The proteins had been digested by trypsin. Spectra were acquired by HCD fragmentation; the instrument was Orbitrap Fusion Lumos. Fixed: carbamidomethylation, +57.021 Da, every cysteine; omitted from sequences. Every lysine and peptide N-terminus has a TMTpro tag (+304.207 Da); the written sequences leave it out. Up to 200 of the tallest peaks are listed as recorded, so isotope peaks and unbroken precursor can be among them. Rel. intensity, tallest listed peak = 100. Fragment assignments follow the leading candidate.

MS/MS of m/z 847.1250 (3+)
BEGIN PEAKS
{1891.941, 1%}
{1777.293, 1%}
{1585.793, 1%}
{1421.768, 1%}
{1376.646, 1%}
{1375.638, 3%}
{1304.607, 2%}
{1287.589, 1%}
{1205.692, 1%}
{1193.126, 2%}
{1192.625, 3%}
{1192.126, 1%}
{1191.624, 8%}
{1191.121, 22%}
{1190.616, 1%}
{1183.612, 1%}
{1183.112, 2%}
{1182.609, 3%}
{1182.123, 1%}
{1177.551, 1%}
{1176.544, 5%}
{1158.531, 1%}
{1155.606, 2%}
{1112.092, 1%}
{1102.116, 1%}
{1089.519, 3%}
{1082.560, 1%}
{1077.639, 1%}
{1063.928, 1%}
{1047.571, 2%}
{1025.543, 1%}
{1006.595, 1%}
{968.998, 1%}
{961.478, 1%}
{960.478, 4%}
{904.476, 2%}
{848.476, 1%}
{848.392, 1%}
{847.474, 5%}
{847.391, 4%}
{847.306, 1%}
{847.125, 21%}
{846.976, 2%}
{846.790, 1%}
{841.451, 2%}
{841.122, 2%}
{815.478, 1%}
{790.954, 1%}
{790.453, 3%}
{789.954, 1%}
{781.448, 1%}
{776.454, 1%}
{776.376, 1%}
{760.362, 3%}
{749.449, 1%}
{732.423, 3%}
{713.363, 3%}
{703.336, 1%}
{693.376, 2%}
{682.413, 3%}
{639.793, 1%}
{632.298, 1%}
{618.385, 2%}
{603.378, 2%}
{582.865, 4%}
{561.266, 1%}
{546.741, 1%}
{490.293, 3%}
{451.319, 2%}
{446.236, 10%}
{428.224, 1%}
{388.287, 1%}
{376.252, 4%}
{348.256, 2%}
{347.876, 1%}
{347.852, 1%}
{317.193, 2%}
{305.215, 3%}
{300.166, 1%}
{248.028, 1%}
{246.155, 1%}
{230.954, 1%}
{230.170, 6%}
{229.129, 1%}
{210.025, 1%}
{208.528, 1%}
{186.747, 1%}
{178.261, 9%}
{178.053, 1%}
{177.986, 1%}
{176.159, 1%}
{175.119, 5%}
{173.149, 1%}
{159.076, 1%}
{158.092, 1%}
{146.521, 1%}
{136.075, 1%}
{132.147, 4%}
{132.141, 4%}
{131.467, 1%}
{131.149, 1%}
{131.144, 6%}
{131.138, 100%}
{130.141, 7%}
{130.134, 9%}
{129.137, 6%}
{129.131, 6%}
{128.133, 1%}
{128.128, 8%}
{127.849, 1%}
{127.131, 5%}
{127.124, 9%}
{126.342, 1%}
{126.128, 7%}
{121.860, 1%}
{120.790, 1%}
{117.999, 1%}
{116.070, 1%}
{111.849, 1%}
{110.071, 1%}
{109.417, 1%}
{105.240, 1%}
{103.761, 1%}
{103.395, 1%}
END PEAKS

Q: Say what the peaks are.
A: 175.12 y(1) +R, 246.16 y(2) +A, 317.19 y(3) +A, 446.24 y(4) +E, 561.27 y(5) +D, 632.30 y(6) +A, 703.34 y(7) +A, 760.36 y(8) +G, 960.48 y(10) +LS, 1089.52 y(11) +E, 1176.54 y(12) +S, 1304.61 y(13) +Q, 1375.64 y(14) +A, 904.48 y(15) 2+ +K, 969.00 y(16) 2+ +E, 1025.54 y(17) 2+ +L, 1082.56 y(18) 2+ +N, 376.25 b(1) +A, 490.29 b(2) +N, 603.38 b(3) +L, 732.42 b(4) +E, 582.87 b(5) 2+ +K, 618.39 b(6) 2+ +A, 682.41 b(7) 2+ +Q, 790.45 b(9) 2+ +SE, 1047.57 b(15) 2+, 1112.09 b(16) 2+ +E, 158.09 y(1)-NH3, 229.13 y(2)-NH3, 300.17 y(3)-NH3, 428.22 y(4)-H2O, 1158.53 y(12)-H2O, 1287.59 y(13)-NH3, 781.45 b(9)-H2O 2+, 348.26 a(1), 841.12 prec-H2O 3+, 847.13 prec 3+, 305.22 whole tag, 126.13 reporter ion, 127.12 reporter ion, 127.13 reporter ion, 128.13 reporter ion, 128.13 reporter ion, 129.13 reporter ion, 129.14 reporter ion, 130.13 reporter ion, 130.14 reporter ion, 131.14 reporter ion, 131.14 reporter ion, 131.15 reporter ion, 132.14 reporter ion, 132.15 reporter ion, 790.95 b(9) 2+ iso1, 841.45 prec-H2O 3+ iso1, 961.48 y(10) iso1, 1177.55 y(12) iso1, 1376.65 y(14) iso1

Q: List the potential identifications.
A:
1) ANLEKAQSELSGAADEAAR (99%)

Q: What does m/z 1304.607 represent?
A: At m/z 1304.607: y(13), corresponding to the last 13 residues (QSELSGAADEAAR), charge 1+.

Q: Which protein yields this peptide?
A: ATP synthase F(1) complex subunit delta, mitochondrial (Atp5f1d, Q9D3D9), residues 132 to 150.

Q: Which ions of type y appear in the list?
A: y1, y2, y3, y4, y5, y6, y7, y8, y10, y11, y12, y13, y14, y15, y16, y17 and y18.

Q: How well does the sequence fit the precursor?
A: The calculated m/z equals 847.1251; accordingly, the error equals -0.1 ppm.